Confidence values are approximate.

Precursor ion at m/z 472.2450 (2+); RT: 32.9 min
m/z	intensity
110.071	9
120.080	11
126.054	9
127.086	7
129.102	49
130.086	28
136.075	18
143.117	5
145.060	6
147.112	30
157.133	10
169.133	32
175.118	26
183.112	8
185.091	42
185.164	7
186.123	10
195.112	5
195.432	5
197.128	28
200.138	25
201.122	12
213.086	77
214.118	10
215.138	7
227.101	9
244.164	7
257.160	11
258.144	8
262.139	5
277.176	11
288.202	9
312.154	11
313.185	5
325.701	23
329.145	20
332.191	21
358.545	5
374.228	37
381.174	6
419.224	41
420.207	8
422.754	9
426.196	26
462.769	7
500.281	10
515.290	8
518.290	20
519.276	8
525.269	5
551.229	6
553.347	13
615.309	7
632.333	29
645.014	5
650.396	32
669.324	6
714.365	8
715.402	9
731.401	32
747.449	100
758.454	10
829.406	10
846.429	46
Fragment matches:
y1 +K 147.11
y3 +GQ 332.19
y4 +S 419.22
y5 +V 518.29
y6 +N 632.33
y7 +V 731.40
y8 +D 846.43
b2 +PD 213.09
b3 +V 312.15
b4 +N 426.20
b5 +V 525.27
b7 +SG 669.32
y1-H2O 129.10
y1-NH3 130.09
y2-H2O 257.16
y2-NH3 258.14
y5-H2O 500.28
y6-NH3 615.31
y8-NH3 829.41
a2 185.09
internal SG 145.06
internal VN-CO 186.12
internal VN 214.12
internal VNV 313.19
internal DVN 329.15
ID: PDVNVSGQK, 99%
PTMs: none; Calculated monoisotopic mass: 942.4771 Da; Explained intensity: 50%; Organism: Homo sapiens; Precursor neutral mass: 942.475 Da; Order not fixed by the main ion series: none

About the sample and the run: In terms of species, the sample is from Homo sapiens. The sample: clinical group: histologically normal; time: adult; material: platelets; extract: SDS-PAGE gel protein fractionation; method: gel fractionation, LTQ Orbitrap Elite; fraction: 16. MS/MS fragmentation: HCD.